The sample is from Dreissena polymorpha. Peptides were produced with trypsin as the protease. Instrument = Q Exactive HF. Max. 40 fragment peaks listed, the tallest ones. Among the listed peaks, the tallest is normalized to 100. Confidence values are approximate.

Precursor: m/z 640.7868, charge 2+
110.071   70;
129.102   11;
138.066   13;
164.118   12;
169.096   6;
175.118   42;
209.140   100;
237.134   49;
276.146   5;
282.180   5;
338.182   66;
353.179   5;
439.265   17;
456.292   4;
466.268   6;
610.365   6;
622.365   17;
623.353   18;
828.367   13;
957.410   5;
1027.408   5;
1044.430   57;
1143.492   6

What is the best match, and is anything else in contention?
HVSEGGGGFDYR
Est. probability: 0.99

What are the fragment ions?
110.071 (H immonium), 175.118 (y1), 209.140 (a2), 237.134 (b2), 338.182 (y2), 828.367 (b9), 957.410 (y9), 1027.408 (y10-NH3), 1044.430 (y10), 1143.492 (y11)

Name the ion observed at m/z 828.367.
The peak at m/z 828.367 is b9: the first 9 residues (HVSEGGGGF), charge 1+.